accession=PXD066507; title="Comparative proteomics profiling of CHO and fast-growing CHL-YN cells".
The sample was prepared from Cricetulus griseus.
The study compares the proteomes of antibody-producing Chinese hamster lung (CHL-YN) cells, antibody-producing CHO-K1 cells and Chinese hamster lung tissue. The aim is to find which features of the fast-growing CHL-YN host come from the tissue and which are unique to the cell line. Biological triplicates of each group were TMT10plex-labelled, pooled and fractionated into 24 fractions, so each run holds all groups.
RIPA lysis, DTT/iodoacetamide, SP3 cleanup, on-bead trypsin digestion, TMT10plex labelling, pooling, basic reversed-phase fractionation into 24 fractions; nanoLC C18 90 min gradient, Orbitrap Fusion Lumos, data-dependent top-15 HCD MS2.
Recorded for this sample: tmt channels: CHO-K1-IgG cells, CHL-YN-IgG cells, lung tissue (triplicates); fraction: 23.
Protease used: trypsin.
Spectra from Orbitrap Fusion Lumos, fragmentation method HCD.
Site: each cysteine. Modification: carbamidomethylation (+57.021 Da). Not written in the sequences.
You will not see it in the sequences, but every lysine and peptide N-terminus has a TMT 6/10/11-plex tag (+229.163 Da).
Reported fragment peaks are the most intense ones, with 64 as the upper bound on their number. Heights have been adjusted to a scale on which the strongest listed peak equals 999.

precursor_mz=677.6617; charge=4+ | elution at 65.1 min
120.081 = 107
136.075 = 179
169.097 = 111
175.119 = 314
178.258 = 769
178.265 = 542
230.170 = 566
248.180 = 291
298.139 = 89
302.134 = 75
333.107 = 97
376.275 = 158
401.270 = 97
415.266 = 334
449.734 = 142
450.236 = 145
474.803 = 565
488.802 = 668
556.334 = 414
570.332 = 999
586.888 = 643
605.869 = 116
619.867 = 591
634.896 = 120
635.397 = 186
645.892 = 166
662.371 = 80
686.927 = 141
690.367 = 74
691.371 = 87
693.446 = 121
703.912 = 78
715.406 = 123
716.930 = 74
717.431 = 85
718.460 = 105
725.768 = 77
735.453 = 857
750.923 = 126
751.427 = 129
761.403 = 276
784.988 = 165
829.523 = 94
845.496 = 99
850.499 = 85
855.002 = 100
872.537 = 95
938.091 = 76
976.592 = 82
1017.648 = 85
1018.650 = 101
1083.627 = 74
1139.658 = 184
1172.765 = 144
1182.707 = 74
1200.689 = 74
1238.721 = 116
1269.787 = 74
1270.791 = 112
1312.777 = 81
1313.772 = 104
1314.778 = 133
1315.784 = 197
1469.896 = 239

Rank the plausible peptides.
KAGNFYVPAEPKLAFVIR
Conf.: very high

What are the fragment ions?
y1 +R at 175.119; y6 at 718.460; y8 +PK at 1172.765; y8++ at 586.888; y10++ +AE at 686.927; y11 +P at 1469.896; y11++ at 735.453; y12++ +V at 784.988; b4 at 829.523; b4++ at 415.266; b5 +F at 976.592; b5++ at 488.802; b6 +Y at 1139.658; b6++ at 570.332; b7 +V at 1238.721; b7++ at 619.867; b9++ +PA at 703.912; internal-PA at 169.097; internal-PAE at 298.139; Imm-F at 120.081; Imm-Y at 136.075; tag ion at 230.170

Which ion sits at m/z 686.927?
m/z 686.927 = y10++; the last 10 residues (AEPKLAFVIR), charge 2+.